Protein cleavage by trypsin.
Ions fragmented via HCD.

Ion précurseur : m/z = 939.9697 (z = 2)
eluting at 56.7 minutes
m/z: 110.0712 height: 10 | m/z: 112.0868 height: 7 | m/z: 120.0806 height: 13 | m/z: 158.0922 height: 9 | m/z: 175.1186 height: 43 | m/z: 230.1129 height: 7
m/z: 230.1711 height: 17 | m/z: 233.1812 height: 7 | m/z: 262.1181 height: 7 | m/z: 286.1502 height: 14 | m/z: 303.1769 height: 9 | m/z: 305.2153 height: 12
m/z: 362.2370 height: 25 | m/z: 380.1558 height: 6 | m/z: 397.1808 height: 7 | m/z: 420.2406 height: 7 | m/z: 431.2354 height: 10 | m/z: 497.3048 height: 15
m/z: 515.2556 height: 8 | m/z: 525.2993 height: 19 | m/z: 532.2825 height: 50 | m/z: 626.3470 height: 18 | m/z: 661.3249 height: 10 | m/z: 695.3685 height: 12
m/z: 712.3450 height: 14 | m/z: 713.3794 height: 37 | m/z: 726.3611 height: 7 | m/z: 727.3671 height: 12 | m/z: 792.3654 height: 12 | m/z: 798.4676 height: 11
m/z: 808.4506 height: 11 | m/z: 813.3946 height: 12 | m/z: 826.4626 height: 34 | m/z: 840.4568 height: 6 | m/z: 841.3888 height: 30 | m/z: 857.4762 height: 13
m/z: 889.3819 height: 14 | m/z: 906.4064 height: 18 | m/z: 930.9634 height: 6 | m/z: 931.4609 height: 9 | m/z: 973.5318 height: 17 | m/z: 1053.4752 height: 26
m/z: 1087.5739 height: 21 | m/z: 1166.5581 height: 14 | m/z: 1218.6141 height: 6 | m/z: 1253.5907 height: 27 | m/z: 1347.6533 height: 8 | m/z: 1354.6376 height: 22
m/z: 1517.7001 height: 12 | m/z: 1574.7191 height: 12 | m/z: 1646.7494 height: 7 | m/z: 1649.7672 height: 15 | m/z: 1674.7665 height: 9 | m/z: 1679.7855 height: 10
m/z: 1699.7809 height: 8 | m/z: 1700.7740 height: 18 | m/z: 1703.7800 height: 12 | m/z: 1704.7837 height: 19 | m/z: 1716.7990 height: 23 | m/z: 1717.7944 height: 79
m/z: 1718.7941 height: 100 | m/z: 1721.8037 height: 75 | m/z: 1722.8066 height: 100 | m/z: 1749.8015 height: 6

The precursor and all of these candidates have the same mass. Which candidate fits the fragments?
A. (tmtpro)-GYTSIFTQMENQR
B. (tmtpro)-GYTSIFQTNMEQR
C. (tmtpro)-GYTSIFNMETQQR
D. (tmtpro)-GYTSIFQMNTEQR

Option C. How many b and y ions does each candidate match? 14 for A, 14 for B, 21 for C and 14 for D.

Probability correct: 99%
Ion assignments: 112.0868 immonium R-NH3, 120.0806 immonium F, 158.0922 y(1)-NH3, 175.1186 y(1), 230.1129 int. TQ, 262.1181 int. FN, 286.1502 y(2)-NH3, 303.1769 y(2), 305.2153 intact tag, 362.2370 b(1), 431.2354 y(3), 497.3048 a(2), 515.2556 y(4)-NH3, 525.2993 b(2), 532.2825 y(4), 626.3470 b(3), 661.3249 y(5), 695.3685 b(4)-H2O, 713.3794 b(4), 792.3654 y(6), 798.4676 a(5), 808.4506 b(5)-H2O, 826.4626 b(5), 889.3819 y(7)-NH3, 906.4064 y(7), 930.9634 parent-H2O 2+, 931.4609 parent-NH3 2+, 973.5318 b(6), 1053.4752 y(8), 1087.5739 b(7), 1166.5581 y(9), 1218.6141 b(8), 1253.5907 y(10), 1347.6533 b(9), 1354.6376 y(11), 1517.7001 y(12)